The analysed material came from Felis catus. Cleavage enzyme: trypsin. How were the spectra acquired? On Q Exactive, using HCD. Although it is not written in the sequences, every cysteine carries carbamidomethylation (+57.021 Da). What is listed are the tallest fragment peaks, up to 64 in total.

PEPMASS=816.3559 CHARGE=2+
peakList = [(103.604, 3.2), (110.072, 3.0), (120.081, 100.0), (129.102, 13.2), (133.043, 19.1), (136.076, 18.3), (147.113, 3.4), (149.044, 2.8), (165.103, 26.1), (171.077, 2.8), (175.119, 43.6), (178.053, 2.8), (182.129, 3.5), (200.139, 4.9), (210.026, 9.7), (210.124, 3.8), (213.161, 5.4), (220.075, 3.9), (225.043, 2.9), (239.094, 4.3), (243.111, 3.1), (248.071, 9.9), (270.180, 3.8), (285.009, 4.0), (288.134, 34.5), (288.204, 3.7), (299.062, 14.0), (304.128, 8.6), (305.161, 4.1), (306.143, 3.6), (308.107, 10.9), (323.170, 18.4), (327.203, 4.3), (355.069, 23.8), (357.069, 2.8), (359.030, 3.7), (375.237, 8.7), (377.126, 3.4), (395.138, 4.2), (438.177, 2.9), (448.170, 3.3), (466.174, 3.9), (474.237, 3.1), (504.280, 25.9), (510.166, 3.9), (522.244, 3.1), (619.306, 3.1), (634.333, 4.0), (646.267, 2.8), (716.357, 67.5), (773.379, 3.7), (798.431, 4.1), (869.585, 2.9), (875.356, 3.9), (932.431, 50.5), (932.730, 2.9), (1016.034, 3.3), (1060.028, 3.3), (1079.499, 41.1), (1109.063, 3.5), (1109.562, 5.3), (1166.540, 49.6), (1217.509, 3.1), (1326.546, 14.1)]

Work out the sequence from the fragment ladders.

The 2+ precursor ion, m/z 816.3559, has neutral mass 1630.697 Da.

Take water plus a proton (19.018) as the start and read the y series from the C-terminus:
y1 175.119: +156.101 = R
y2 288.204: +113.085 = L/I
y3 375.237: +87.033 = S
y4 504.280: +129.043 = E
y5 619.306: +115.026 = D
y6 716.357: +97.051 = P
y8 932.431: +216.074 = a gap that may be D + T, or E + S (this step gives no order)
y9 1079.499: +147.068 = F
y10 1166.540: +87.041 = S
Step from the last y ion to MH+: 465.16 = a stretch that the mass alone does not identify

b series, read from the N-terminus, starting from a proton (1.007):
b? 306.143: +305.136 = a stretch that the mass alone does not identify
b? 466.174: +160.031 = C(+57.02)

The steps fix {305.136}CSF{216.074}PDESLR, where a mass stands for residues that they leave open. L stands for leucine or isoleucine, which have the same mass.

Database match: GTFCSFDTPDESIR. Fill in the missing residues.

GTF weighs 305.138, for the gap of 305.136.
DT weighs 216.075, for the gap of 216.074.
Whole peptide: calculated 1630.693 Da, measured 1630.697.

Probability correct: 0.99
Ion assignments: imm. F (120.081), imm. C(cam) (133.043), y1+ (175.119), CS-CO internal (220.075), CS internal (248.071), b3-H2O+ (288.134), y2+ (288.204), b3+ (306.143), FC internal (308.107), y3+ (375.237), FCS-H2O internal (377.126), FCS internal (395.138), a4+ (438.177), b4-H2O+ (448.170), b4+ (466.174), y4+ (504.280), CSFD internal (510.166), y5+ (619.306), y6+ (716.357), y8+ (932.431), y9+ (1079.499), y10+ (1166.540), y11+ (1326.546)